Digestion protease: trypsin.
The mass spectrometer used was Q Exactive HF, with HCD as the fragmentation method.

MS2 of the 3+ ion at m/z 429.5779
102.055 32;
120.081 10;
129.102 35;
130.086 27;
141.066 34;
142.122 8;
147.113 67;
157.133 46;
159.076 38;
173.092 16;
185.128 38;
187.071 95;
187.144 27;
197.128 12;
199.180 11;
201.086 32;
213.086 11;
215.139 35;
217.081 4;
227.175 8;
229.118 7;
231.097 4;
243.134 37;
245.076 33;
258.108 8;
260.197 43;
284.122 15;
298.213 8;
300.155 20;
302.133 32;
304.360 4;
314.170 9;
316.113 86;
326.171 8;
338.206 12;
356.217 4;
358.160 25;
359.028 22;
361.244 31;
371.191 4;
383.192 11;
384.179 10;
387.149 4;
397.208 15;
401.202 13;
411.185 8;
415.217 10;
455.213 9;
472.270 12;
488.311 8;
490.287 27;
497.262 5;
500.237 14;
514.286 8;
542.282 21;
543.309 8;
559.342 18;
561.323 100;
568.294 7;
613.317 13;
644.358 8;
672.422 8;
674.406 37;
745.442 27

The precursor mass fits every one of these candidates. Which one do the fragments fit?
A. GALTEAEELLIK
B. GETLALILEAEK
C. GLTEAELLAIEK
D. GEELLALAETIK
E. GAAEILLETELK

Option: D; peptide: GEELLALAETIK.

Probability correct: 0.90
Other contenders: AEELVALAETIK, 0.05
Fragment matches, assuming the first:
  102.055 E immonium
  129.102 y1-H2O
  130.086 y1-NH3
  147.113 y1
  157.133 int LA-CO
  159.076 a2
  173.092 int AE-CO
  185.128 int LA
  187.071 b2
  187.144 int TI-CO
  197.128 int TI-H2O
  199.180 int LL-CO
  201.086 int AE
  213.086 int ET-H2O
  215.139 int TI
  227.175 int LL
  231.097 int ET
  243.134 int EL
  260.197 y2
  284.122 int AET-H2O
  298.213 int LLA
  302.133 int AET
  314.170 int LAE
  316.113 b3
  338.206 int ELL-H2O
  356.217 int ELL
  361.244 y3
  411.185 b4-H2O
  415.217 int LAET
  472.270 y4-H2O
  490.287 y4
  514.286 a5
  542.282 b5
  543.309 y5-H2O
  561.323 y5
  613.317 b6
  674.406 y6
  745.442 y7